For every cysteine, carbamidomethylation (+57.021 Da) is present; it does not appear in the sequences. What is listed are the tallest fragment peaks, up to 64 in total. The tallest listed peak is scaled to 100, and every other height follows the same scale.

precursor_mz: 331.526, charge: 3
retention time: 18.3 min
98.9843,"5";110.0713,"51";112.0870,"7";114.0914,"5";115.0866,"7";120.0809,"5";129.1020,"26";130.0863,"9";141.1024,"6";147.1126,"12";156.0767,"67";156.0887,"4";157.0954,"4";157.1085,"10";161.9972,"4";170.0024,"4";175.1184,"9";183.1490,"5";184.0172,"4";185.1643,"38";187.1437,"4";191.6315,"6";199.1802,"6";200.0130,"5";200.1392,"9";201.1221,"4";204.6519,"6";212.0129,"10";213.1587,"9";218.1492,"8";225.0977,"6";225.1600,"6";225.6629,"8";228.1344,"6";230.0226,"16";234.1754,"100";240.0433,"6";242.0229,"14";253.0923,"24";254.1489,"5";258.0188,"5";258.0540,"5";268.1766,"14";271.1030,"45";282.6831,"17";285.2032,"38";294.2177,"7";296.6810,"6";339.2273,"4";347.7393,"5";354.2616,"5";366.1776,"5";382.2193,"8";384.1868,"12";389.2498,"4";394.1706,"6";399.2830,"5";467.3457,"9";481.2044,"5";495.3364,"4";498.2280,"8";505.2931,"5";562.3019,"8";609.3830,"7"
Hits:
1) RKPLNIDH (0.99)
Modifications: none
Theoretical neutral mass: 991.5563 Da
Intensity explained: 40%
Bonds covered: 6 of 7
Species: Mus musculus
Observed mass: 991.556 Da
Interpreted peaks: 110.0713 -> imm. H, 112.0870 -> imm. R-NH3, 156.0767 -> y1, 191.6315 -> b3(2+), 253.0923 -> y2-H2O, 268.1766 -> b2-NH3, 271.1030 -> y2, 285.2032 -> b2, 296.6810 -> b5-NH3(2+), 354.2616 -> a3, 366.1776 -> y3-H2O, 384.1868 -> y3, 467.3457 -> a4, 481.2044 -> y4-NH3, 495.3364 -> b4, 498.2280 -> y4, 609.3830 -> b5

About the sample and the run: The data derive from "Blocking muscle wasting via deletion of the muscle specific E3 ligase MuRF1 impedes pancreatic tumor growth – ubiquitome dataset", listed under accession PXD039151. The biological source of the sample is Mus musculus. Experimental condition: material: tibialis anterior muscle (pooled); extract: diGly (K-ε-GG) ubiquitin remnant peptide enrichment. Enzyme used for proteolysis: trypsin. Recorded with HCD fragmentation (instrument: Orbitrap Fusion Lumos).